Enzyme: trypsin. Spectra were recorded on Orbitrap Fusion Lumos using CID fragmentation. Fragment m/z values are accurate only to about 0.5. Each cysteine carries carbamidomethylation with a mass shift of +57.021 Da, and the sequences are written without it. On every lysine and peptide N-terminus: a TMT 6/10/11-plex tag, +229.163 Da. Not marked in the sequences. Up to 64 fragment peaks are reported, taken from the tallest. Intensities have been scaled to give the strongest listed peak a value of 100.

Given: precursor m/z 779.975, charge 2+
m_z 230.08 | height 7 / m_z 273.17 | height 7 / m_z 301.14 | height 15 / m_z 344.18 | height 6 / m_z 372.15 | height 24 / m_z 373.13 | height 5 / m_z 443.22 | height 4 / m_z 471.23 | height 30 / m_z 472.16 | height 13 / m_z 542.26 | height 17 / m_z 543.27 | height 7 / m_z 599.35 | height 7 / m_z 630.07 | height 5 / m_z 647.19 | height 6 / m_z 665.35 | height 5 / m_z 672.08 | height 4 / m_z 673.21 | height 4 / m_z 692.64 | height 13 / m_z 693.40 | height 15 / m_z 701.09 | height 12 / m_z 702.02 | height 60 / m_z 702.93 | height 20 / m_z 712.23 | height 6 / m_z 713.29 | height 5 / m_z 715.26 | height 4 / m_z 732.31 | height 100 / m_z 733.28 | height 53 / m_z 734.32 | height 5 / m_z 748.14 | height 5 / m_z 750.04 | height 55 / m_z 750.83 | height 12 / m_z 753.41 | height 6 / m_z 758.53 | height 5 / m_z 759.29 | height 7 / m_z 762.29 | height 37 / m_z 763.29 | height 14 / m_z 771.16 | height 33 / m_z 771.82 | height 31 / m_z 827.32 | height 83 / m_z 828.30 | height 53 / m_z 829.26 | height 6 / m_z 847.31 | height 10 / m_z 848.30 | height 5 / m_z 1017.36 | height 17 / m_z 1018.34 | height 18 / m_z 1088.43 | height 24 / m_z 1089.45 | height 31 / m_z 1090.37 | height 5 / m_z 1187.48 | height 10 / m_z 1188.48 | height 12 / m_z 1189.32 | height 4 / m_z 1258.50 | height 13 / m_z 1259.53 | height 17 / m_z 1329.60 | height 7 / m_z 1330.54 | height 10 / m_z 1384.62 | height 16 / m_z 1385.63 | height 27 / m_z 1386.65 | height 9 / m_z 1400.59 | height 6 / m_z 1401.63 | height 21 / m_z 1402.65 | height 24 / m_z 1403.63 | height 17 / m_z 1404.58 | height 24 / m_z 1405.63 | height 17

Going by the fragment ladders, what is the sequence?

Precursor m/z 779.975, charge 2+, neutral mass 1557.935 Da.

y series read C-terminus first; origin at water plus a proton (19.018):
y(n) 732.31: +713.29 = residues left unassigned
y(n) 847.31: +115.00 = D
y(n) 1017.36: +170.05 = possibly A + V, or G + L/I (order not shown)
y(n) 1088.43: +71.07 = A
y(n) 1187.48: +99.05 = V
y(n) 1258.50: +71.02 = A
Interval from the last y ion to the full peptide (MH+): 300.44 = A with the terminal +229.16

Starting from a proton (1.007), the b series reads from the N-terminus:
b1 301.14: +300.13 = A with the terminal +229.16
b2 372.15: +71.01 = A
b3 471.23: +99.08 = V
b4 542.26: +71.03 = A
b5 599.35: +57.09 = G
b6 712.23: +112.88 = L/I
b7 827.32: +115.09 = D
b(n) 1384.62: +557.30 = residues left unassigned
Spacing between the final b ion and MH+ minus water: 156.31 = R

Together the steps give AAVAGLD<557.30>R, with each open stretch written as its mass. Read L as L or I.

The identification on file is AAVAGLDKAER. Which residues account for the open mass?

557.30 Da is K[TMT6plex]AE, whose residues add up to 557.338.
Peptide mass: 1557.924 Da (calculated).

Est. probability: 99%
Annotated peaks:
| m/z | ion |
|---|---|
| 732.31 | y4 |
| 847.31 | y5 |
| 1017.36 | y7 |
| 1088.43 | y8 |
| 1187.48 | y9 |
| 1258.50 | y10 |
| 301.14 | b1 |
| 372.15 | b2 |
| 471.23 | b3 |
| 542.26 | b4 |
| 599.35 | b5 |
| 712.23 | b6 |
| 827.32 | b7 |
| 1384.62 | b10 |
| 715.26 | y4-17 |
| 273.17 | a1 |
| 344.18 | a2 |
| 443.22 | a3 |
| 771.16 | parent-18^2+ |
| 771.82 | parent-17^2+ |
| 373.13 | b2 13C |
| 472.16 | b3 13C |
| 543.27 | b4 13C |
| 733.28 | y4 13C |
| 828.30 | b7 13C |
| 848.30 | y5 13C |